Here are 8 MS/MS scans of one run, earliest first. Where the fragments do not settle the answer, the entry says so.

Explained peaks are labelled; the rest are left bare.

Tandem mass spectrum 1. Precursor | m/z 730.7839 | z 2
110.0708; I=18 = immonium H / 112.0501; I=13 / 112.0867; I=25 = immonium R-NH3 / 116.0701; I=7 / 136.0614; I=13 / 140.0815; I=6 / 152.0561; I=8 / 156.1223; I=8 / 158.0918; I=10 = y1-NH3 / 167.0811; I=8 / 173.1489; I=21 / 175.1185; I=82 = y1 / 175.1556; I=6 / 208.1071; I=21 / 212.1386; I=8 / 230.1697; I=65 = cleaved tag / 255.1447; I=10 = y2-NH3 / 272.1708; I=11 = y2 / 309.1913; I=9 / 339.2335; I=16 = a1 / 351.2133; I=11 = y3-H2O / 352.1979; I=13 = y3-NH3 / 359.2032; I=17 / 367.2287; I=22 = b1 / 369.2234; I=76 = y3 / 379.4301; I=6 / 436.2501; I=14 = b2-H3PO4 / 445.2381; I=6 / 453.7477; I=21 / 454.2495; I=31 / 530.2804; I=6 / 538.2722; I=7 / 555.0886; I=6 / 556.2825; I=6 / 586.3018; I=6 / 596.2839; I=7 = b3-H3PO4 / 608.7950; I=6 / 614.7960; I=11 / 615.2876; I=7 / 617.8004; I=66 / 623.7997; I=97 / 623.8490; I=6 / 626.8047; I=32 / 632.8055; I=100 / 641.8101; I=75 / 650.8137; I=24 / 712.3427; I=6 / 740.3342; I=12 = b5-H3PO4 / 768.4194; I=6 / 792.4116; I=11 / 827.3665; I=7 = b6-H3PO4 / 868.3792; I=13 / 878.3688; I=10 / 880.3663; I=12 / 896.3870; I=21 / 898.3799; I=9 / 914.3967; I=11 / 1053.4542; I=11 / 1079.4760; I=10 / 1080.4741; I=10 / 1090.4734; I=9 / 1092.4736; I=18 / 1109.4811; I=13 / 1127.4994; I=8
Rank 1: (tmt)-HS(ph)C(cam)SGSS(ph)PPR
Probability correct: 75%
Alternatives: (tmt)-HSC(cam)S(ph)GSS(ph)PPR, probability 10%; (tmt)-HSC(cam)SGS(ph)S(ph)PPR, probability 10%
Same sequence; the site is what is uncertain.
Source protein: Serine/arginine repetitive matrix protein 2 (SRRM2, Q9UQ35); Residues: 889-898; Neutral mass: 1459.553 Da

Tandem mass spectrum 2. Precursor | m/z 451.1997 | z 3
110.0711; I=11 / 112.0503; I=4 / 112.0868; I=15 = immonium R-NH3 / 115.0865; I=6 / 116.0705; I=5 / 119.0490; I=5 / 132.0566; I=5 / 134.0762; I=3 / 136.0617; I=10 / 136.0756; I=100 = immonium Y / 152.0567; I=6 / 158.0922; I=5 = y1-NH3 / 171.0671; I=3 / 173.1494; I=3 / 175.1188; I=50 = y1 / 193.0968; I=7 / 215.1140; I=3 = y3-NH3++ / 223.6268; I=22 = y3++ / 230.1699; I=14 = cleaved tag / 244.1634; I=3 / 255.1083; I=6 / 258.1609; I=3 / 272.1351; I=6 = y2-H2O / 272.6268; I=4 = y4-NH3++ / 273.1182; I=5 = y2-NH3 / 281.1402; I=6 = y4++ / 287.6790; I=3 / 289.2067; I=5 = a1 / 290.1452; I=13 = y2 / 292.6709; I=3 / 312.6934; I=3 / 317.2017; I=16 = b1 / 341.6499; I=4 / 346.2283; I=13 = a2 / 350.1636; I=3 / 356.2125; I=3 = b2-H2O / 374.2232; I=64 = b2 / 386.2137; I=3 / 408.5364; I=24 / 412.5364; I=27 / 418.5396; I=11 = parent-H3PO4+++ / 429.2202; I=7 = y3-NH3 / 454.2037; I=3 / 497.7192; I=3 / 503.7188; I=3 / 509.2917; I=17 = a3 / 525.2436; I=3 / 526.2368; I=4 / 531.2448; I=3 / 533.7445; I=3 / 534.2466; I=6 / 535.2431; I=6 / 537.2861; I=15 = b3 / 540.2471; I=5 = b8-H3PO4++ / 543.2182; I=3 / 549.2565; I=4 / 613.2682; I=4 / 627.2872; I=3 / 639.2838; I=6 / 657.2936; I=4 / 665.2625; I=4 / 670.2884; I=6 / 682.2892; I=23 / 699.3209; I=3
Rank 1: (tmt)-SGYSS(ph)DRDR
Probability correct: 70%
Alternatives: (tmt)-SGYS(ph)SDRDR, probability 30%
Same sequence; the site is what is uncertain.
Source protein: Probable ATP-dependent RNA helicase DDX5 (DDX5, P17844); Residues: 2-10; Neutral mass: 1350.577 Da

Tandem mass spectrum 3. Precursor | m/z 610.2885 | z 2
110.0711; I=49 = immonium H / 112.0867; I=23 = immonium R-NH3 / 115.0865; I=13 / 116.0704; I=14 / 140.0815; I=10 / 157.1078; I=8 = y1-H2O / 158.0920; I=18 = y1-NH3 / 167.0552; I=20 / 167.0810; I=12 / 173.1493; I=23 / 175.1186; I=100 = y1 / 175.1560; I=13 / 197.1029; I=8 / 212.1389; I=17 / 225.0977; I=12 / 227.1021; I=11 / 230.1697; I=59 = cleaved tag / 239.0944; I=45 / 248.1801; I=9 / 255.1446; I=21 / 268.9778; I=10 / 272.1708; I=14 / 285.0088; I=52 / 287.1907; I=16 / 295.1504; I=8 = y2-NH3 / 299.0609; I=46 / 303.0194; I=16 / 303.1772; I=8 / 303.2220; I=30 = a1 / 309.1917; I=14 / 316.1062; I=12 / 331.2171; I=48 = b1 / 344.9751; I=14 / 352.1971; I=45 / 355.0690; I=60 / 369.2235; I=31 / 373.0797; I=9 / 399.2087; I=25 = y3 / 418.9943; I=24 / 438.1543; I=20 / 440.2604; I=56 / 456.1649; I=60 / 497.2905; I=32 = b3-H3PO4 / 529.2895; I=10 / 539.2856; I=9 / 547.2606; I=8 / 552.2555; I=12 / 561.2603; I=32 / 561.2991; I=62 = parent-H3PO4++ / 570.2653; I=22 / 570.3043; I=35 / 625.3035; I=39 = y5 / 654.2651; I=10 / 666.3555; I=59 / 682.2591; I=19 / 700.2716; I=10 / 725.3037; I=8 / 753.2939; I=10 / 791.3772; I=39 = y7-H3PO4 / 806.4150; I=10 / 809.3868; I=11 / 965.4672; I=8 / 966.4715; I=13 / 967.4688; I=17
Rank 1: (tmt)-TPS(ph)PESHR
Probability correct: 95%
Calculated monoisotopic mass: 1218.5597 Da; Bond coverage: 4 of 7; Source protein: Microtubule-associated protein 1S (MAP1S, Q66K74); Residues: 638-645; Neutral mass: 1218.562 Da; Order not shown by the fragments: P2-S3, P4-E5, S6-H7

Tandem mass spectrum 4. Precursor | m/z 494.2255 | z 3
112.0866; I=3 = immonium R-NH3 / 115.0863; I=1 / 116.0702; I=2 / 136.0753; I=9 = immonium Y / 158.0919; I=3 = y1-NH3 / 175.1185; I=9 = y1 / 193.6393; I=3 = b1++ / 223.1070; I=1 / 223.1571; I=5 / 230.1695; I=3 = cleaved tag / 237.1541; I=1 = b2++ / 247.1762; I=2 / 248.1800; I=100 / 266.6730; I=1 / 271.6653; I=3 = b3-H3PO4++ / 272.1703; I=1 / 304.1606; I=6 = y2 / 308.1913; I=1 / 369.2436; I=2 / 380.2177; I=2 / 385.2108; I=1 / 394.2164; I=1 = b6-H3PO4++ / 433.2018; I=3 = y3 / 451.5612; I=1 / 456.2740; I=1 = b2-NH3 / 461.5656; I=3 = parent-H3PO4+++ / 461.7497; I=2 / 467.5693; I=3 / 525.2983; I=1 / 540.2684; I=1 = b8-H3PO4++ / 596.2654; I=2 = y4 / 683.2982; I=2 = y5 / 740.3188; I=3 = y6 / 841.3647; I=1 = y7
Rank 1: (tmt)-RSS(ph)TGSYEER
Probability correct: 90%
Alternatives: (tmt)-RS(ph)STGSYEER, probability 5%
Same sequence; the site is what is uncertain.
Calculated monoisotopic mass: 1479.6558 Da; Bond coverage: 9 of 9; Source protein: Fasciculation and elongation protein zeta-2 (FEZ2, Q9UHY8); Residues: 203-212; Neutral mass: 1479.655 Da; Order not shown by the fragments: none

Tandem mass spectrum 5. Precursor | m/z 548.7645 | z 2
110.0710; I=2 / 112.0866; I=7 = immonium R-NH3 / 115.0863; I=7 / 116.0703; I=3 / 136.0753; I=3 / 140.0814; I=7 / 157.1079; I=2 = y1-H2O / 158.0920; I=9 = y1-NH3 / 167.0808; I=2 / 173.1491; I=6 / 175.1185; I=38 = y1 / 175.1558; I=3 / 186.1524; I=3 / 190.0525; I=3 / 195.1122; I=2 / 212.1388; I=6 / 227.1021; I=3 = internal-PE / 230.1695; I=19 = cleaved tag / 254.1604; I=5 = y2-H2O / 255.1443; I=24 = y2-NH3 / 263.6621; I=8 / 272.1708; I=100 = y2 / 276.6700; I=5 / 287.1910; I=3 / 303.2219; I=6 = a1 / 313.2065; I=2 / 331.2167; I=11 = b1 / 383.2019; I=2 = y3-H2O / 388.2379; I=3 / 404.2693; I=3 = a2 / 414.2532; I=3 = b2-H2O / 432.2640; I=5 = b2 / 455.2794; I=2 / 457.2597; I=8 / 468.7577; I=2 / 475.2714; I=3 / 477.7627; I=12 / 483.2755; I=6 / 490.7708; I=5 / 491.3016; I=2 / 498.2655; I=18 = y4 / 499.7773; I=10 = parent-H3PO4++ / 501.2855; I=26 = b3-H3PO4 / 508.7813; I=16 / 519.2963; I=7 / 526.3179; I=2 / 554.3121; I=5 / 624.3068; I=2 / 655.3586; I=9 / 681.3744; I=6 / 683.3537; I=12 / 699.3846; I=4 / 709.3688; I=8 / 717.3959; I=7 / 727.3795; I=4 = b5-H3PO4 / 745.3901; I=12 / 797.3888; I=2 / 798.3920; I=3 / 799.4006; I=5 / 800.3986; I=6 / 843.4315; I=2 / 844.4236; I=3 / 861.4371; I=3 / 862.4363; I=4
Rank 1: (tmt)-TTS(ph)PEPR
Probability correct: 98%
Calculated monoisotopic mass: 1095.5164 Da; Bond coverage: 5 of 6; Source protein: Chromosome alignment-maintaining phosphoprotein 1 (CHAMP1, Q96JM3); Residues: 273-279; Neutral mass: 1095.514 Da; Order not shown by the fragments: P4-E5

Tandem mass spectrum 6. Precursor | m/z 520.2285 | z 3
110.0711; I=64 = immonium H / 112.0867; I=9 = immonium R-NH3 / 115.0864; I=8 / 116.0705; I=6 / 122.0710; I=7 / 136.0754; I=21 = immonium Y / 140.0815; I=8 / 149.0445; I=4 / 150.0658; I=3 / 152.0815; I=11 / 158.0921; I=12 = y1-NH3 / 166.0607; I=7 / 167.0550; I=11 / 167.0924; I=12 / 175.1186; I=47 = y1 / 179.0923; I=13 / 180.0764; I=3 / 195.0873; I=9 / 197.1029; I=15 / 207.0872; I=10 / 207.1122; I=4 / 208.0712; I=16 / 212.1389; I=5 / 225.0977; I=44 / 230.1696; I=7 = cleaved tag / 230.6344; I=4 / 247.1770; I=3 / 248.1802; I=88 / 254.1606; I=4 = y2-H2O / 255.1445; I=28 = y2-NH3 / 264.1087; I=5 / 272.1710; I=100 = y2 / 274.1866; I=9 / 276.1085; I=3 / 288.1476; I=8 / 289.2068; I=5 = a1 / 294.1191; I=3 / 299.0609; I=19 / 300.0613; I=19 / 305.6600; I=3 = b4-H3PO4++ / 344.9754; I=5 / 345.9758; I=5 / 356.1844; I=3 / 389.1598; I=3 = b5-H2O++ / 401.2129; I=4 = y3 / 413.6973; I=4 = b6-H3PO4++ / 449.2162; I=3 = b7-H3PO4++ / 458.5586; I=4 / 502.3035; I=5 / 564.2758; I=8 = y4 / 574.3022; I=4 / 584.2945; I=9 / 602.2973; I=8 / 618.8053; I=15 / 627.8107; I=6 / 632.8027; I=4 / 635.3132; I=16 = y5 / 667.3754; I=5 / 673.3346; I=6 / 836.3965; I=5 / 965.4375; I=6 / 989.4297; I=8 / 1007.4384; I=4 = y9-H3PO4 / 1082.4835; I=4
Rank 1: (tmt)-SHS(ph)SSEAYEPR
Probability correct: 40%
Alternatives: (tmt)-S(ph)HSSSEAYEPR, probability 30%; (tmt)-SHSS(ph)SEAYEPR, probability 25%; (tmt)-SHSSS(ph)EAYEPR, probability 5%
Same sequence; the site is what is uncertain.
Source protein: Protein AHNAK2 (AHNAK2, Q8IVF2); Residues: 278-288; Neutral mass: 1557.664 Da

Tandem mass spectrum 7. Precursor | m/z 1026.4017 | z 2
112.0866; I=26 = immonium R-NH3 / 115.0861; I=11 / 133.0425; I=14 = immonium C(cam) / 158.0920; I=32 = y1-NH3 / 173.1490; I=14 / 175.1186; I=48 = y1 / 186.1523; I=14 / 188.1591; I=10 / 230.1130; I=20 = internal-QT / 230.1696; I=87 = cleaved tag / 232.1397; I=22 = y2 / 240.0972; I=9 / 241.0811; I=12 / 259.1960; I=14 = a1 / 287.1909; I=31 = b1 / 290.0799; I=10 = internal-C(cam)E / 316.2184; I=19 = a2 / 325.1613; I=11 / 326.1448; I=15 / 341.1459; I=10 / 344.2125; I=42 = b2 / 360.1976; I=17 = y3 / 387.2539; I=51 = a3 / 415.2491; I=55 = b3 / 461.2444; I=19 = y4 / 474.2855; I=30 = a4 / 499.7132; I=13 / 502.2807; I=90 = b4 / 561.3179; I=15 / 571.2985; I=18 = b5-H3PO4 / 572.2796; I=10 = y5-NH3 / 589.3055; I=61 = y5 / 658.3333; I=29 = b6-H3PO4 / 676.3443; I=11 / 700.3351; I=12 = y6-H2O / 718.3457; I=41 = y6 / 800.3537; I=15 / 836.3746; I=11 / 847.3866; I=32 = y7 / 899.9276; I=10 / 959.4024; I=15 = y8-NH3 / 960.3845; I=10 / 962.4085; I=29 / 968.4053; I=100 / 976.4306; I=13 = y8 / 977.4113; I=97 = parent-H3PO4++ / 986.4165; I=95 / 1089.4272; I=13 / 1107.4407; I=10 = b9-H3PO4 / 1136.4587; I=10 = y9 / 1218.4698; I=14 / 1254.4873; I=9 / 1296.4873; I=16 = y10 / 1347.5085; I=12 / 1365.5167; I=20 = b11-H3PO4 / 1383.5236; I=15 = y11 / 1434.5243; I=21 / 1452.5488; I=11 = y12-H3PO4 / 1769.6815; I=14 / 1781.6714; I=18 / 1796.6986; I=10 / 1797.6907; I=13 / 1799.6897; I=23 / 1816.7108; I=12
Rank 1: (tmt)-GGASS(ph)SC(cam)C(cam)EEEQTQGR
Probability correct: 98%
Calculated monoisotopic mass: 2050.7924 Da; Bond coverage: 15 of 15; Source protein: 18S rRNA aminocarboxypropyltransferase (TSR3, Q9UJK0); Residues: 277-292; Neutral mass: 2050.789 Da; Order not shown by the fragments: none

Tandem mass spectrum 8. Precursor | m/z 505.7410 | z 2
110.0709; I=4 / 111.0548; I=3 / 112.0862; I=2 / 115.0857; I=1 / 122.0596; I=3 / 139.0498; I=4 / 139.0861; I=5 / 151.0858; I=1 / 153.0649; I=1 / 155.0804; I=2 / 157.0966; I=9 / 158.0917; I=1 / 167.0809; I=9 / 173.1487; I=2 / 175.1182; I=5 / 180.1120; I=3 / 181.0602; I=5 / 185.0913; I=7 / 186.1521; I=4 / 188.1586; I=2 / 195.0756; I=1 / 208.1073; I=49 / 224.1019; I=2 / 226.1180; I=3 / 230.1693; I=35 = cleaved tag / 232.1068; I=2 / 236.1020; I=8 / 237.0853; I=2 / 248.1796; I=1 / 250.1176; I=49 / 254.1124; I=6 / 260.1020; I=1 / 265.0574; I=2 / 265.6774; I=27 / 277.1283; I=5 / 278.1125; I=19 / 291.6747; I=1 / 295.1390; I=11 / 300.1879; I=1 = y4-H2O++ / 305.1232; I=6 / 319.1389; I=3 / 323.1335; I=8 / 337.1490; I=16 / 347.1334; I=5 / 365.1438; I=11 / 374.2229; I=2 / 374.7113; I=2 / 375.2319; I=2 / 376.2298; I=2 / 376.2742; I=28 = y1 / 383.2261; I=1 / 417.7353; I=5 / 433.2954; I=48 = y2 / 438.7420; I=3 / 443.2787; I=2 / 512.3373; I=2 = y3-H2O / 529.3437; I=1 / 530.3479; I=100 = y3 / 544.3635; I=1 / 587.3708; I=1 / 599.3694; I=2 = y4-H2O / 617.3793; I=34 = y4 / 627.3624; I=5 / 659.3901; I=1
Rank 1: (ac)-SS(ph)PSPGK(tmt)
Probability correct: 85%
Alternatives: (ac)-S(ph)SPSPGK(tmt), probability 10%
Same sequence; the site is what is uncertain.
Calculated monoisotopic mass: 1009.4684 Da; Bond coverage: 4 of 6; Source protein: Ubiquitin-conjugating enzyme E2 H (UBE2H, P62256); Residues: 2-8; Neutral mass: 1009.467 Da; Order not shown by the fragments: S1-P3

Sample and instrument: Organism: Homo sapiens. Sample details: material: biliary tract cancer cells; strain: KKU-100; time: 15 min; extract: Fe(III)-IMAC phosphopeptide enrichment. Enzymatic digestion was performed using trypsin. For these measurements the instrument was Q Exactive.